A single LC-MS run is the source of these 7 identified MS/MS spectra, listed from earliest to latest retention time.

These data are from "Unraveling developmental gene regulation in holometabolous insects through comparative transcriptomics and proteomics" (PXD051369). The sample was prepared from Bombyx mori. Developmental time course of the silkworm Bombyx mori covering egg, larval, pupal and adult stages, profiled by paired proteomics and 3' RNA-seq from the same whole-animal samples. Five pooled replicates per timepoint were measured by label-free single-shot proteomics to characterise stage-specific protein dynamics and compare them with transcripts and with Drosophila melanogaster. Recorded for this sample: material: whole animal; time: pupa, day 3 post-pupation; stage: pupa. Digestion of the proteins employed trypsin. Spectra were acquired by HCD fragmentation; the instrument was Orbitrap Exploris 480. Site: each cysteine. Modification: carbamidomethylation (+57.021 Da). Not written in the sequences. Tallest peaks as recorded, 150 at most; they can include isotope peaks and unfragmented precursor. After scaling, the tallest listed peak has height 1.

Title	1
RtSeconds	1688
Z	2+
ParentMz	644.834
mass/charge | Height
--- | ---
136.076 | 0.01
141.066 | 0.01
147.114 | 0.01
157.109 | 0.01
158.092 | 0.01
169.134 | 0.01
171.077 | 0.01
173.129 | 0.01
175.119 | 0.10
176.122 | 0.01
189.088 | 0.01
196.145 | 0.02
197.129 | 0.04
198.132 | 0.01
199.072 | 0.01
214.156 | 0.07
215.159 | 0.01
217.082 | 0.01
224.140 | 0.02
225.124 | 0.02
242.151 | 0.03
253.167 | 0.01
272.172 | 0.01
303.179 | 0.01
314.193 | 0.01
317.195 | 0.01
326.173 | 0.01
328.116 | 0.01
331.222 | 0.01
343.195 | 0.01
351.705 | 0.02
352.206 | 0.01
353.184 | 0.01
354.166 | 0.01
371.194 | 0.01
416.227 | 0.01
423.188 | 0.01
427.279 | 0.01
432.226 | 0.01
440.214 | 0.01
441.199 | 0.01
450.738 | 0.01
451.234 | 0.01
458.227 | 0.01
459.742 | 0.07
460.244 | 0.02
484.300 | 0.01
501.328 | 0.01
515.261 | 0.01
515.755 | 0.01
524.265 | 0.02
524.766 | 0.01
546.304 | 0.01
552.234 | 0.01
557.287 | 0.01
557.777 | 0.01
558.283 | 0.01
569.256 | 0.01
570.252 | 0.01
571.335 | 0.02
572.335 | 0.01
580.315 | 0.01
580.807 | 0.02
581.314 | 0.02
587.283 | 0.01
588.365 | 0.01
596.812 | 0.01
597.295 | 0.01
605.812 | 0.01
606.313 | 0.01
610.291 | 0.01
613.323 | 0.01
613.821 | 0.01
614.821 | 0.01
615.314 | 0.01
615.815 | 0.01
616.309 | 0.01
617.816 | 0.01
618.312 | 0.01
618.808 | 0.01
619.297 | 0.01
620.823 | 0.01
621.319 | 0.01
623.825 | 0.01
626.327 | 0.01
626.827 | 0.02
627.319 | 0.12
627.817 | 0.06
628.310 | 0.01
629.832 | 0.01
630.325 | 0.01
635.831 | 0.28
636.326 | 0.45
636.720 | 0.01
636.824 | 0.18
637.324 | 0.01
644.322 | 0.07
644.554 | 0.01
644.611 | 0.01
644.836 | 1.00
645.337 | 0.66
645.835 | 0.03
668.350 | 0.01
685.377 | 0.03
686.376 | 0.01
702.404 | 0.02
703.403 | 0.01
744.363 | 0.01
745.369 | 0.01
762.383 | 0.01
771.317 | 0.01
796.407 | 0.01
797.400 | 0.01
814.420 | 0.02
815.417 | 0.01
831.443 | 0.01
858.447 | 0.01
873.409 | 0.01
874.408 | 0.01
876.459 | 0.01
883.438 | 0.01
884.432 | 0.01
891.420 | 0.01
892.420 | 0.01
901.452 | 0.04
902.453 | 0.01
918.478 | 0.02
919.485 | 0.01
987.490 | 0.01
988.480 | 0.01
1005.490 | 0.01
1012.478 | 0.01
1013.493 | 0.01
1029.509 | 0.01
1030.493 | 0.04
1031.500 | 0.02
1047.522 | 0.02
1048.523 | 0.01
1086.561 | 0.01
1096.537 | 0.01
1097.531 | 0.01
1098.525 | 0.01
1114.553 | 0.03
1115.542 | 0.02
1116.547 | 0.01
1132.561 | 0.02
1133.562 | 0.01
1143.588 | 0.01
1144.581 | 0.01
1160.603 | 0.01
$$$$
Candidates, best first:
* QLESENSGLRR 99%
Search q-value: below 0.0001 | Observed mass: 1287.653 Da
Ions assigned:
157.109,y1-H2O
158.092,y1-NH3
175.119,y1
176.122,y1 M+1
189.088,int ES-CO
199.072,int ES-H2O
214.156,a2
215.159,a2 M+1
217.082,int ES
224.140,b2-H2O
225.124,b2-NH3
242.151,b2
314.193,y2-NH3
331.222,y2
351.705,y6(2+)
352.206,y6(2+) M+1
353.184,b3-H2O
354.166,b3-NH3
371.194,b3
416.227,y7(2+)
427.279,y3-NH3
440.214,b4-H2O
441.199,b4-NH3
450.738,y8-H2O(2+)
451.234,y8-NH3(2+)
458.227,b4
459.742,y8(2+)
460.244,y8(2+) M+1
484.300,y4-NH3
501.328,y4
515.261,y9-H2O(2+)
515.755,y9-NH3(2+)
524.265,y9(2+)
524.766,y9(2+) M+1
557.777,b10(2+)
558.283,b10(2+) M+1
569.256,b5-H2O
571.335,y5-NH3
572.335,y5-NH3 M+1
580.807,y10(2+)
581.314,y10(2+) M+1
588.365,y5
635.831,p-H2O(2+)
636.326,p-NH3(2+)
636.824,p-NH3(2+) M+1
637.324,p-NH3(2+) M+2
644.836,p(2+)
645.337,p(2+) M+1
645.835,p(2+) M+2
685.377,y6-NH3
686.376,y6-NH3 M+1
702.404,y6
703.403,y6 M+1
771.317,b7-NH3
814.420,y7-NH3
815.417,y7-NH3 M+1
831.443,y7
901.452,y8-NH3
902.453,y8-NH3 M+1
918.478,y8
919.485,y8 M+1
1029.509,y9-H2O
1030.493,y9-NH3
1031.500,y9-NH3 M+1
1047.522,y9
1048.523,y9 M+1
1086.561,a10
1096.537,b10-H2O
1097.531,b10-NH3
1098.525,b10-NH3 M+1
1114.553,b10
1143.588,y10-NH3
1160.603,y10

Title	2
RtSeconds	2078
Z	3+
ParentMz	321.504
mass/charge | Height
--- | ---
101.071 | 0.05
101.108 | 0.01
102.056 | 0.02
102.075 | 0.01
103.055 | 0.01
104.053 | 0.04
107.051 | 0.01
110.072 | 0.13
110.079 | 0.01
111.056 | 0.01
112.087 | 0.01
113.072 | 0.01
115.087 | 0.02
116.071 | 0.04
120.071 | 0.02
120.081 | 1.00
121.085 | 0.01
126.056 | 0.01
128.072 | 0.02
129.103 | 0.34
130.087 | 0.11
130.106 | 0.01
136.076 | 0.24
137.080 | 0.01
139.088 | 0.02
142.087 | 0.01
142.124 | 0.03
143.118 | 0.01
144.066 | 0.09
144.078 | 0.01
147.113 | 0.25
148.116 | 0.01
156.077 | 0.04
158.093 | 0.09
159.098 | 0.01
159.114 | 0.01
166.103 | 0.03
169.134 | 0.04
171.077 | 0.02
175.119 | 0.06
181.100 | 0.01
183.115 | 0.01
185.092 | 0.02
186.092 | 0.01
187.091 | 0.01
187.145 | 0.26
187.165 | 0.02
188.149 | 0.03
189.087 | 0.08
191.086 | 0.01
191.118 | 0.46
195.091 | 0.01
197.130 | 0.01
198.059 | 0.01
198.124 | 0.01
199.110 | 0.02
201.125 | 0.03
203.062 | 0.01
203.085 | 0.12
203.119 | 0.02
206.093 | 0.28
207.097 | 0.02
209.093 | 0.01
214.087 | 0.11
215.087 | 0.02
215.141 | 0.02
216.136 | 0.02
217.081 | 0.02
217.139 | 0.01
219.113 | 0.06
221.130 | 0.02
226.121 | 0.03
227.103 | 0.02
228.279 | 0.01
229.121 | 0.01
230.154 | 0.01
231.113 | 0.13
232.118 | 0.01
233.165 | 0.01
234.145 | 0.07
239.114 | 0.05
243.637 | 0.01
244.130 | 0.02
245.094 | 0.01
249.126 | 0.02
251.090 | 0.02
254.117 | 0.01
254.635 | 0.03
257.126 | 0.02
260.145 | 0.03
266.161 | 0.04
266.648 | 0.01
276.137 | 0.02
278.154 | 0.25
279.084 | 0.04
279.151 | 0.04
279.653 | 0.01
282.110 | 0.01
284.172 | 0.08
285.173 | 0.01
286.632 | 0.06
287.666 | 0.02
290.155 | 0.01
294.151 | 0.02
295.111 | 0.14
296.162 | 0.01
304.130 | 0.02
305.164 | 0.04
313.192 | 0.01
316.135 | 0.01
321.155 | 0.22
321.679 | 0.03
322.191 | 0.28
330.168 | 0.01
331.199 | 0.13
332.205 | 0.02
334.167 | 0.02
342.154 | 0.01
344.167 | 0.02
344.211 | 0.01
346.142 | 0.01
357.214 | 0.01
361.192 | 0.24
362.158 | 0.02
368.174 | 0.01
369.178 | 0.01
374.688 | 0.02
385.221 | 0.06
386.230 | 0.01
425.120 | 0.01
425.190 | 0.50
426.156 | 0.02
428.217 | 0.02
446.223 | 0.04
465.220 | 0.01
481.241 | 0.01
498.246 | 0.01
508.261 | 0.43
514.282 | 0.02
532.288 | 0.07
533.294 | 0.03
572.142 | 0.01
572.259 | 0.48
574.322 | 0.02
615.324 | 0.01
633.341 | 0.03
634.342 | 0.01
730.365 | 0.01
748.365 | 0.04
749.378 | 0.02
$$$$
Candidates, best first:
* TIDTFTHK 99%
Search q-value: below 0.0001 | Observed mass: 961.490 Da
Ions assigned:
101.108,Imm-K
110.072,Imm-H
120.081,Imm-F
121.085,Imm-F M+1
129.103,y1-H2O
130.087,y1-NH3
130.106,y1-H2O M+1
147.113,y1
148.116,y1 M+1
187.145,a2
188.149,a2 M+1
197.130,b2-H2O
215.141,b2
266.161,y2-H2O
266.648,y4(2+)
284.172,y2
285.173,y2 M+1
330.168,b3
374.688,y6(2+)
385.221,y3
514.282,y4-H2O
532.288,y4
533.294,y4 M+1
615.324,y5-H2O
633.341,y5
634.342,y5 M+1
730.365,y6-H2O
748.365,y6

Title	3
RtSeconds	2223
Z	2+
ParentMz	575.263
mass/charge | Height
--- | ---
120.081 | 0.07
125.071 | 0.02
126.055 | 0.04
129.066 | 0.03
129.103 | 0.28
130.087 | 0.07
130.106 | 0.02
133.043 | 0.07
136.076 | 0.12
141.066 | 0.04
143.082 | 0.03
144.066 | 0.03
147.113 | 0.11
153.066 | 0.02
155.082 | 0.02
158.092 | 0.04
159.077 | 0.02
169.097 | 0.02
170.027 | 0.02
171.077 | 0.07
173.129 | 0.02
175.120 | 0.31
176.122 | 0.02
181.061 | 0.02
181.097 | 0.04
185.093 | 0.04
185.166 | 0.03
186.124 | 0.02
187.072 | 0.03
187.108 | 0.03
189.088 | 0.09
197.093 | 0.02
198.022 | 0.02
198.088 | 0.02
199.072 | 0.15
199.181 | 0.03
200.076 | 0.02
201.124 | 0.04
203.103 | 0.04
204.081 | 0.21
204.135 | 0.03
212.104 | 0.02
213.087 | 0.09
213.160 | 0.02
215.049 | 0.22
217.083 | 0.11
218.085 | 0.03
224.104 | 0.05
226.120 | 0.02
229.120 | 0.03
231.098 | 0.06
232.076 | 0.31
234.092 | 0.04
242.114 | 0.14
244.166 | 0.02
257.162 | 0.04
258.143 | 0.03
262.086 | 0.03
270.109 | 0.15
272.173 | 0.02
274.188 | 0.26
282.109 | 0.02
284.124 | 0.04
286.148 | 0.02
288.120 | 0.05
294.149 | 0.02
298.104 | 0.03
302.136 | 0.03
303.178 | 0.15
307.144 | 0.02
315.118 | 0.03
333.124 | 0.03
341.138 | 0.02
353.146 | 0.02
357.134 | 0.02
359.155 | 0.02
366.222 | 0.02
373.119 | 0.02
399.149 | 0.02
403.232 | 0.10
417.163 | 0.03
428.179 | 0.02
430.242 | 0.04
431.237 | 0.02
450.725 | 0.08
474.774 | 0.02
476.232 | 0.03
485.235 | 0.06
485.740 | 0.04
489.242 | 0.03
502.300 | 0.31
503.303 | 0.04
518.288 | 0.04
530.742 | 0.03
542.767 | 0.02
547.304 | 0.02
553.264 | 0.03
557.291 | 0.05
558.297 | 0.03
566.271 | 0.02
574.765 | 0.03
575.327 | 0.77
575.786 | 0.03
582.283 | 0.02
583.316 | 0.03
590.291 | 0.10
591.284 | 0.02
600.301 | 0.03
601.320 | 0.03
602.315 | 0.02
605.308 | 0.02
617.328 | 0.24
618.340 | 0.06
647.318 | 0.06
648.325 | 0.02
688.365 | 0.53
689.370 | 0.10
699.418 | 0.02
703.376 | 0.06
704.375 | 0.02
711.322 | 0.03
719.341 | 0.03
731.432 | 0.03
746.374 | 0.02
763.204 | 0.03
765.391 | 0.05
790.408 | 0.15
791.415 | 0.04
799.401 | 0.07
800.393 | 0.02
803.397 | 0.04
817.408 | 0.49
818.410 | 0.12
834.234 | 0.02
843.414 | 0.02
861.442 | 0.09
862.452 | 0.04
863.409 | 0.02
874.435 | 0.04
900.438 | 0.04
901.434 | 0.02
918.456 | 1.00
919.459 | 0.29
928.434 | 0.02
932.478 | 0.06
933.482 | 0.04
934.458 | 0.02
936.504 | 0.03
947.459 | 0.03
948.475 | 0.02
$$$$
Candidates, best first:
* ACTEADVEVR 99%
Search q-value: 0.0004 | Observed mass: 1148.511 Da
Ions assigned:
133.043,Imm-C(cam)
158.092,y1-NH3
159.077,int AD-CO
175.120,y1
176.122,y1 M+1
187.072,int AD
201.124,int VE-CO
203.103,int TE-CO
204.081,a2
213.087,int TE-H2O
229.120,int VE
231.098,int TE
232.076,b2
234.092,int CT-CO
257.162,y2-NH3
262.086,int CT
274.188,y2
284.124,int TEA-H2O
302.136,int TEA
333.124,b3
403.232,y3
417.163,int TEAD
450.725,y8-H2O(2+)
502.300,y4
503.303,y4 M+1
530.742,y9-H2O(2+)
600.301,y5-NH3
617.328,y5
688.365,y6
689.370,y6 M+1
799.401,y7-H2O
817.408,y7
818.410,y7 M+1
900.438,y8-H2O
901.434,y8-H2O M+1
918.456,y8
919.459,y8 M+1

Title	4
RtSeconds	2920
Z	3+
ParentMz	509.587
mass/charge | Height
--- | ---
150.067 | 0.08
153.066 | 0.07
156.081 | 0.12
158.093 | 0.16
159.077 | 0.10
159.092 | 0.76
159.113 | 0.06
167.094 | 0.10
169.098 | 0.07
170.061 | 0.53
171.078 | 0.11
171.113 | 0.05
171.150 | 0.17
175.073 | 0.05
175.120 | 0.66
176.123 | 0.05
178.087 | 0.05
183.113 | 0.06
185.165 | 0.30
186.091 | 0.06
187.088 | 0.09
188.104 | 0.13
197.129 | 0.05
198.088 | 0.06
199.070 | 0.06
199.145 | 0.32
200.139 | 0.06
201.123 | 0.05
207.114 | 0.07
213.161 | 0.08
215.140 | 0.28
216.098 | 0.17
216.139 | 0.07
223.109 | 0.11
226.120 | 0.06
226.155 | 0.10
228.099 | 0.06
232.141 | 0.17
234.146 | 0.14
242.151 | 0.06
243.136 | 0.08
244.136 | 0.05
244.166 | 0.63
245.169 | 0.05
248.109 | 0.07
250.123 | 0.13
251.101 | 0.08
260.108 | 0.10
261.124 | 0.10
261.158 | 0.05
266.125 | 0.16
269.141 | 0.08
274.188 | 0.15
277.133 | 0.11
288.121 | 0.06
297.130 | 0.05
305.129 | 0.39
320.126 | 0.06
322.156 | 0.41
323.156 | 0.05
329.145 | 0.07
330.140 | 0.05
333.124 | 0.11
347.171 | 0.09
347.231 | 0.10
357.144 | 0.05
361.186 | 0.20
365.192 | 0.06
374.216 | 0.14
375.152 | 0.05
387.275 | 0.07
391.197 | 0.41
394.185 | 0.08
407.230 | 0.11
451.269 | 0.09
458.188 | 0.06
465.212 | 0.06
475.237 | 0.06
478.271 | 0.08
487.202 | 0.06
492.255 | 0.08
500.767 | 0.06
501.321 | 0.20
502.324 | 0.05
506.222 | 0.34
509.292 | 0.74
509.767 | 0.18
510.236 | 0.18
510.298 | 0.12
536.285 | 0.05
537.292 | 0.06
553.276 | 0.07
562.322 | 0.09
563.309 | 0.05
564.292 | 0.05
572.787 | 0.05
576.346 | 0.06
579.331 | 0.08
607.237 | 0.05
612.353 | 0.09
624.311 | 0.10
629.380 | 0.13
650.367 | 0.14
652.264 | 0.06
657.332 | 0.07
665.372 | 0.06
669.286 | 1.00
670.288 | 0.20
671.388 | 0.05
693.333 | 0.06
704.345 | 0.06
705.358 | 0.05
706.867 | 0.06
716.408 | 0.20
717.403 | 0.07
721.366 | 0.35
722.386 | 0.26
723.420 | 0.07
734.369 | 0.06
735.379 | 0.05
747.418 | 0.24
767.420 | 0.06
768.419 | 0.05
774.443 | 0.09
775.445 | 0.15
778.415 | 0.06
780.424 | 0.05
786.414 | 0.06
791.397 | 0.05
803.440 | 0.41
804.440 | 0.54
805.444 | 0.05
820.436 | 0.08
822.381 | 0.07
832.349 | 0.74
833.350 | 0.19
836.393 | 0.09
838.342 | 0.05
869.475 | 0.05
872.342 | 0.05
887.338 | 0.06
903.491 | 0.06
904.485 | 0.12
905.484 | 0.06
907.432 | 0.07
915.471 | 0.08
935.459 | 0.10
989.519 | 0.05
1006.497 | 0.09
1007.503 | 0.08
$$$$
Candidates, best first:
* YSSAESVSSQNIVR 90%
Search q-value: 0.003 | Observed mass: 1525.739 Da
Ions assigned:
158.093,y1-NH3
175.120,y1
176.123,y1 M+1
223.109,a2
251.101,b2
274.188,y2
320.126,b3-H2O
387.275,y3
501.321,y4
502.324,y4 M+1
607.237,b6-H2O
612.353,y5-NH3
629.380,y5
716.408,y6
786.414,y7-NH3
803.440,y7

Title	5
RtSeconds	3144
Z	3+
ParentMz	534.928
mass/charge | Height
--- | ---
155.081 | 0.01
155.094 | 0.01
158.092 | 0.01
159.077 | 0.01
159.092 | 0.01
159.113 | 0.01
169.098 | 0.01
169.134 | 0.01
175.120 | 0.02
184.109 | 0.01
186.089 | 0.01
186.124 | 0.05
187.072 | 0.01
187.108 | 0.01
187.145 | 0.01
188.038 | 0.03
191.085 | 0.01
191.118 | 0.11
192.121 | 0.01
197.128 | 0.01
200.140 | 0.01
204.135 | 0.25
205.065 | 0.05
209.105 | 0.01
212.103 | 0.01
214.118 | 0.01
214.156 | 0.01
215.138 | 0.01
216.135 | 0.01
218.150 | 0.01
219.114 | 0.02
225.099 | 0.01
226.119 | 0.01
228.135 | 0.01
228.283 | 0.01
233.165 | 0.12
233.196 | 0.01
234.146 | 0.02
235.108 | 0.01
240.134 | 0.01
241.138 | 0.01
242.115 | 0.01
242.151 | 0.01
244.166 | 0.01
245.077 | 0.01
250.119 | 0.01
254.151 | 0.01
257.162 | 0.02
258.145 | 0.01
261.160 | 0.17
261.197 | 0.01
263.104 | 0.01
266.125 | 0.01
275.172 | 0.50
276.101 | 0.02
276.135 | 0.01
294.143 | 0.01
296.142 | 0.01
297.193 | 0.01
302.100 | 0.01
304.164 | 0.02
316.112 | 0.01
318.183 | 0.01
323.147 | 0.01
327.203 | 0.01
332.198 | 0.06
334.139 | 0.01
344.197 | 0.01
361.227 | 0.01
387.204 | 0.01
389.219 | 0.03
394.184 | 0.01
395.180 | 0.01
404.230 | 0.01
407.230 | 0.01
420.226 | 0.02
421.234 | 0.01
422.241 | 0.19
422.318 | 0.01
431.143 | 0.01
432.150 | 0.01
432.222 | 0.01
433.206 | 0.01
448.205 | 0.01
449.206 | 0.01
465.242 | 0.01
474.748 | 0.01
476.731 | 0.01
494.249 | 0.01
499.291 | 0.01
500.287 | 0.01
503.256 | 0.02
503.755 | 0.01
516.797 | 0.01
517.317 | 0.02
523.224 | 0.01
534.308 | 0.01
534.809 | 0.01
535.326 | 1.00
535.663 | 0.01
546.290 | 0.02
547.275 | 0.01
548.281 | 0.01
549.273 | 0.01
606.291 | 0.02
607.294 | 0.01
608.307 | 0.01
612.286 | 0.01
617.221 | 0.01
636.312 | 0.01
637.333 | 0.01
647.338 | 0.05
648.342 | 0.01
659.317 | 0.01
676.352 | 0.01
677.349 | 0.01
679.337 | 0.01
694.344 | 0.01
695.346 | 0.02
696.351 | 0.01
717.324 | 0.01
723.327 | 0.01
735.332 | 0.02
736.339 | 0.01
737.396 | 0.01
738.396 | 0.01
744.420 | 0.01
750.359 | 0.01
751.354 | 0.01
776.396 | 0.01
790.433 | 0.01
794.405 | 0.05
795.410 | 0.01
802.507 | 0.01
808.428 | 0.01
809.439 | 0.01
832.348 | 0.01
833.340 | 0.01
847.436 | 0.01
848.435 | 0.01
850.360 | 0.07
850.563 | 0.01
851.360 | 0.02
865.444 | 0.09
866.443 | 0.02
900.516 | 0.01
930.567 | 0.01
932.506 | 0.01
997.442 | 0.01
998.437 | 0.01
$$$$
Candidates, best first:
* AHNAELNLQM(ox)GFNK 90%
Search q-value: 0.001 | Observed mass: 1601.762 Da
Ions assigned:
209.105,b2
261.160,y2
323.147,b3
394.184,b4
432.222,b8(2+)
465.242,y4
523.224,b5
612.286,y5
636.312,b6
723.327,y6-NH3
750.359,b7
Looks chimeric with: GM(ox)AFTIEER [z=2] - y1 175.120, b2 205.065, b3 276.101, y2 304.164, y3 433.206, y4 546.290, y5 647.338, y6 794.405, y7 865.444

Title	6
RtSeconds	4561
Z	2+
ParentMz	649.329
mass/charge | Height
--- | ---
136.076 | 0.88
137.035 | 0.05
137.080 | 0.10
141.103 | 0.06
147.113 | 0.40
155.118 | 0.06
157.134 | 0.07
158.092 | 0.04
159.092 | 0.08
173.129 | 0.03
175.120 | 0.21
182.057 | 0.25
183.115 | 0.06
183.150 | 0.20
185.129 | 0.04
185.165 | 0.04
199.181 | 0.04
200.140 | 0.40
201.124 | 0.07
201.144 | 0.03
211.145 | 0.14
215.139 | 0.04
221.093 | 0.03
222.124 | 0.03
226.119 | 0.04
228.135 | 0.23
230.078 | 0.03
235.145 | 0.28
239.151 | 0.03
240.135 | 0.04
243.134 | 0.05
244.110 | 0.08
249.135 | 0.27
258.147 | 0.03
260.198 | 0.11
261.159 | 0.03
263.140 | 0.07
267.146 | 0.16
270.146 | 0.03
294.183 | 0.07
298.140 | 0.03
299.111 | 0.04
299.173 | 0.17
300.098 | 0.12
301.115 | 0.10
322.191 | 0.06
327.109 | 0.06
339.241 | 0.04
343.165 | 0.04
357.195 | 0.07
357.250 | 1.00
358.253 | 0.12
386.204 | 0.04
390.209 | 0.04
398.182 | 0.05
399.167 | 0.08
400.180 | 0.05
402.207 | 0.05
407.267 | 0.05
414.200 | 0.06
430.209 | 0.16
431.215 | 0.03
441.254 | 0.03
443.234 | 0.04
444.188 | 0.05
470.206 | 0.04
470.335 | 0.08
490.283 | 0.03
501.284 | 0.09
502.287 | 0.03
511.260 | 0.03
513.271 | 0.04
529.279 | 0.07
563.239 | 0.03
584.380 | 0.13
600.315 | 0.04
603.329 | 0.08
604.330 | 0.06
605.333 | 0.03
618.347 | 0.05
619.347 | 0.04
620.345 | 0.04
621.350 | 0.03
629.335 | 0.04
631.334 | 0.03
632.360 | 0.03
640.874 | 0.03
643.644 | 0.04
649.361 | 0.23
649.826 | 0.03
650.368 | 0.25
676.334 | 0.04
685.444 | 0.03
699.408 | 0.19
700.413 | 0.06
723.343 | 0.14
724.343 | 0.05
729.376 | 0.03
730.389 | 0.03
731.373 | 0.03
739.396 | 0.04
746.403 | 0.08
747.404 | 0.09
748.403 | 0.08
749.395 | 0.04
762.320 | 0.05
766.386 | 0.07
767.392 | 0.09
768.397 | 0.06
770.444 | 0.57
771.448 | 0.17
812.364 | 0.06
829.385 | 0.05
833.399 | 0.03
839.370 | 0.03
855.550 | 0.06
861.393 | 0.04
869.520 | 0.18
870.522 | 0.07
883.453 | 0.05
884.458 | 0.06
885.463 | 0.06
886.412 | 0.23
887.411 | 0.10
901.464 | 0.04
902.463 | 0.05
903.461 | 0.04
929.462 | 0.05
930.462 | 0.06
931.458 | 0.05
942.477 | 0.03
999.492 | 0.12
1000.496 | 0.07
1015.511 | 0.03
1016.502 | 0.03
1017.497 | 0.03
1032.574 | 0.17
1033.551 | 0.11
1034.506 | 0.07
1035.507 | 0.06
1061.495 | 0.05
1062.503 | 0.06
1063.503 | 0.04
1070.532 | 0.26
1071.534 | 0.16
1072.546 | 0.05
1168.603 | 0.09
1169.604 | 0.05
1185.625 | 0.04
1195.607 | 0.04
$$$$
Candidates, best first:
* NIALYGTNEFR 99%
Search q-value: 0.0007 | Observed mass: 1296.643 Da
Ions assigned:
136.076,Imm-Y
137.080,Imm-Y M+1
158.092,y1-NH3
175.120,y1
200.140,a2
201.144,a2 M+1
228.135,b2
299.173,b3
322.191,y2
723.343,y6
724.343,y6 M+1
886.412,y7
887.411,y7 M+1
999.492,y8
1000.496,y8 M+1
1070.532,y9
1071.534,y9 M+1
1072.546,y9 M+2
Looks chimeric with: RGELFYYMHQQMIAR [z=3] - y4 490.283, b5 603.329, y6 746.403, b6 766.386

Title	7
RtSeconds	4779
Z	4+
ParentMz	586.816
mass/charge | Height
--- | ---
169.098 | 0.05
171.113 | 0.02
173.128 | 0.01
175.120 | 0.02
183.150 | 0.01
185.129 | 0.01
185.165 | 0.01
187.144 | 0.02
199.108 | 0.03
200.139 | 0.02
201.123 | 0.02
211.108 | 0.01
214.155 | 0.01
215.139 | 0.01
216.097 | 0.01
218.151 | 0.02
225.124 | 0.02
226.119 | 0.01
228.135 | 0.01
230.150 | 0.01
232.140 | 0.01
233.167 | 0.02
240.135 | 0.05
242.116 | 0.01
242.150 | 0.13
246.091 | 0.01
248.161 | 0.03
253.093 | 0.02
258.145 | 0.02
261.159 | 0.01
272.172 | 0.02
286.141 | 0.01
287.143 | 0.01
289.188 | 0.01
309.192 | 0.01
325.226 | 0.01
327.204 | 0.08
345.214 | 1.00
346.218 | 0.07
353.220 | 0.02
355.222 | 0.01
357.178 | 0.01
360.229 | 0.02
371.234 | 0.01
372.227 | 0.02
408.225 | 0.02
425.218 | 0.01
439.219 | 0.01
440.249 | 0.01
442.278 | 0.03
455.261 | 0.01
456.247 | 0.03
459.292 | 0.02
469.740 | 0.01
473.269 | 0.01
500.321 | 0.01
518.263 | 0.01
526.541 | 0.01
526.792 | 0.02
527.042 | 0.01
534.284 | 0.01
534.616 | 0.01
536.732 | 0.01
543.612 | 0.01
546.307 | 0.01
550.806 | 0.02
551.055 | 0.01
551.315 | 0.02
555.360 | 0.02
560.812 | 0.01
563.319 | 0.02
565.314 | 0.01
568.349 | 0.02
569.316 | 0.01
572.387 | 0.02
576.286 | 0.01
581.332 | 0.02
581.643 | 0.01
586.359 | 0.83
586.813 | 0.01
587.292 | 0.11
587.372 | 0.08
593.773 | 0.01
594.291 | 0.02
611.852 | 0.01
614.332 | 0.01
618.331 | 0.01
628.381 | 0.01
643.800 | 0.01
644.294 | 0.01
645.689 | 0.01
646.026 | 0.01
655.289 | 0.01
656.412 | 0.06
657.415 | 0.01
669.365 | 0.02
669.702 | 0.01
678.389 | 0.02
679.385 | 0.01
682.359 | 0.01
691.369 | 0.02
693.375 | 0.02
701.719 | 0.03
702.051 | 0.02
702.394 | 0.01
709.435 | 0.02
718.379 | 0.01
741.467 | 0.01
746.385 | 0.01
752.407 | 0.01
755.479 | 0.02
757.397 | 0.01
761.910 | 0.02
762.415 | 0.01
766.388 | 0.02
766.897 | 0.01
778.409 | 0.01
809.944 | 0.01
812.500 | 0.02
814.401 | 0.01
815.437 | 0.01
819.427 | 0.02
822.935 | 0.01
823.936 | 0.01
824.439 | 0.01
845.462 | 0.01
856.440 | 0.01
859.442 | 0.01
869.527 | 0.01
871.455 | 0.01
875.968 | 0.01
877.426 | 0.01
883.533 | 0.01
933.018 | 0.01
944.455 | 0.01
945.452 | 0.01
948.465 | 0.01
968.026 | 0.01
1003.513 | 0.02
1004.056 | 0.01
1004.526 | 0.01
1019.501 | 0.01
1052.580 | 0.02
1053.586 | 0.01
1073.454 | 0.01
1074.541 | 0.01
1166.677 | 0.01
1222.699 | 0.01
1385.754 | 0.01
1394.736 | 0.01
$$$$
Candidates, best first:
* SGPPAALLDHYGISQQHIVAAAK 90%
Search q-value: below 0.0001 | Observed mass: 2343.235 Da
Ions assigned:
200.139,y2-H2O
201.123,y2-NH3
218.151,y2
230.150,y5(2+)
242.116,b3
289.188,y3
355.222,y7(2+)
360.229,y4
459.292,y5
526.541,y20(4+)
526.792,y10(2+)
550.806,y21(4+)
551.055,y21(4+) M+1
555.360,y6-NH3
572.387,y6
586.813,p(4+)
611.852,y12(2+)
645.689,y18(3+)
646.026,y18(3+) M+1
669.365,y19(3+)
669.702,y19(3+) M+1
693.375,y13(2+)
701.719,y20(3+)
702.051,y20(3+) M+1
709.435,y7
761.910,y14(2+)
762.415,y14(2+) M+1
819.427,y15(2+)
875.968,y16(2+)
968.026,y18(2+)
1052.580,y10
1053.586,y10 M+1
1222.699,y12
1385.754,y13